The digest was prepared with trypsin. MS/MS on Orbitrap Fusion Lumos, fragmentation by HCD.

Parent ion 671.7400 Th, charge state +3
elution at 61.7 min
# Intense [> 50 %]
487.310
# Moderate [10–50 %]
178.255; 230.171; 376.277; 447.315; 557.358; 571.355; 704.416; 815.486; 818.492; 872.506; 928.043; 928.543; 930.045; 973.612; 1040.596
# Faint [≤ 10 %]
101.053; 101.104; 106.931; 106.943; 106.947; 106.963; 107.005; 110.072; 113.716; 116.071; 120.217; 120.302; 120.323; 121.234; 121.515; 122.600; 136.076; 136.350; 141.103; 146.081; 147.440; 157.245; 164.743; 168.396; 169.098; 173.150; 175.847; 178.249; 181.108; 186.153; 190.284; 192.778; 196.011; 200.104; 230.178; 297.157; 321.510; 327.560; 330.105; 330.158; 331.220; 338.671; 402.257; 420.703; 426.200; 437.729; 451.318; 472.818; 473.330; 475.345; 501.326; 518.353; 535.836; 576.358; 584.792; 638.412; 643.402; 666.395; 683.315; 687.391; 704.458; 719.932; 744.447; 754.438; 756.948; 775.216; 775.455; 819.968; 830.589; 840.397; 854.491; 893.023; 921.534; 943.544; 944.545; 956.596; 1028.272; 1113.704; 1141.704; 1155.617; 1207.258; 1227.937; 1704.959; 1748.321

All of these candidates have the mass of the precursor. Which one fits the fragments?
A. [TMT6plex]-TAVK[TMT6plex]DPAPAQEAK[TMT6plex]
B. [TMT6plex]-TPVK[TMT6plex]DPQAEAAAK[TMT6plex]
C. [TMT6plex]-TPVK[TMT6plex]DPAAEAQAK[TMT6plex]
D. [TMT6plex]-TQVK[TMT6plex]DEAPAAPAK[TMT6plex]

Answer A: [TMT6plex]-TAVK[TMT6plex]DPAPAQEAK[TMT6plex]. Matching the b and y ions to the spectrum gives 18 for A, 4 for B, 5 for C and 3 for D.

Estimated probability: 99%
Identified fragments:
b5 2+: 487.31
y8: 1040.60
y6: 872.51
intact tag: 230.17
b7 2+: 571.36
y1: 376.28
y2: 447.32
b5: 973.61
y4: 704.42
y3: 576.36
b2: 402.26
y5: 775.46
b3: 501.33
b6 2+: 535.84
b1: 331.22
internal-PAQ: 297.16
a7: 1113.70
internal-PAQE: 426.20
b7: 1141.70
y4-NH3: 687.39
a3: 473.33
internal-AVK[TMT6plex]D: 643.40
y7 iso1: 944.55
internal-PA-CO: 141.10
y7: 943.54
y9: 1155.62
y10 2+: 756.95
internal-AQ: 200.10
y6-H2O: 854.49
internal-PA: 169.10